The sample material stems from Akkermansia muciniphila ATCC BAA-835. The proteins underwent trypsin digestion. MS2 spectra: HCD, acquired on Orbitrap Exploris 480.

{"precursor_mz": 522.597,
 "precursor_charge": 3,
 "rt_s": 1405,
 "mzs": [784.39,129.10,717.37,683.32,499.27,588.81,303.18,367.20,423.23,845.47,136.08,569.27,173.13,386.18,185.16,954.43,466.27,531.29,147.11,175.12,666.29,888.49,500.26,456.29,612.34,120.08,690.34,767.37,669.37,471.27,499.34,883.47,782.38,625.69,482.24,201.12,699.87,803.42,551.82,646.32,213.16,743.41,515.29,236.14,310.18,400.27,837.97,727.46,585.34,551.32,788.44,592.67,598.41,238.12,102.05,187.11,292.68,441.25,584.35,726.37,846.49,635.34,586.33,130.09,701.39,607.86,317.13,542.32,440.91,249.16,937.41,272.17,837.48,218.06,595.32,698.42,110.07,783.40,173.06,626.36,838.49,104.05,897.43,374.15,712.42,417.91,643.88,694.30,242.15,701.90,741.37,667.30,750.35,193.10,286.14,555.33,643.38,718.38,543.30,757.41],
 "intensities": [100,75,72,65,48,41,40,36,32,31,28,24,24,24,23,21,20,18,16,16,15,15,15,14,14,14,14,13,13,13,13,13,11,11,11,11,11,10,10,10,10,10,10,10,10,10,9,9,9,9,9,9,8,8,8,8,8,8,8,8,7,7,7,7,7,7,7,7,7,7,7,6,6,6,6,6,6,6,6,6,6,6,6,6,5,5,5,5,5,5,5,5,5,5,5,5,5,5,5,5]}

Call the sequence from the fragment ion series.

Given a precursor m/z of 522.597 and a charge of 3+, the neutral mass equals 1564.769 Da.

y series | from C-terminus | start H2O + H+ (19.018):
y1 147.11: +128.09 = K
y2 310.18: +163.07 = Y
y3 367.20: +57.02 = G
y4 466.27: +99.07 = V
y5 569.27: +103.00 = C
y6 683.32: +114.05 = N
y7 782.38: +99.06 = V
y9 954.43: +172.05 = perhaps D + G (order unknown)
Delta mass, final y ion to intact peptide (MH+): 611.35 = an unresolved gap

From the N-terminus, the b series, with one proton (1.007) as its origin:
b? 386.18: +385.17 = an unresolved gap
b? 499.27: +113.09 = L/I
b? 612.34: +113.07 = L/I
b? 669.37: +57.03 = G
b? 784.39: +115.02 = D
b? 883.47: +99.08 = V

Putting the steps together: {385.17}LLGDVNCVGYK. This is not a full sequence. Read L as L or I.

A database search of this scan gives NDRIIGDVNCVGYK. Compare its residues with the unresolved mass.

385.17 = NDR (calculated 385.171)
Total: 1564.767 Da calculated, 1564.769 Da from the precursor.

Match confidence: confident
Annotation:
784.39	b_7
129.10	y_1-H2O
717.37	y_13-H2O²⁺
683.32	y_6
499.27	b_4
367.20	y_3
136.08	imm. Y
569.27	y_5
386.18	b_3
954.43	y_9
466.27	y_4
147.11	y_1
666.29	y_6-NH3
612.34	b_5
767.37	b_7-NH3
669.37	b_6
471.27	a_4
883.47	b_8
782.38	y_7
482.24	b_4-NH3
310.18	y_2
584.35	a_5
726.37	y_13²⁺
130.09	y_1-NH3
317.13	internal-VNC
937.41	y_9-NH3
218.06	internal-NC
595.32	b_5-NH3
173.06	internal-GD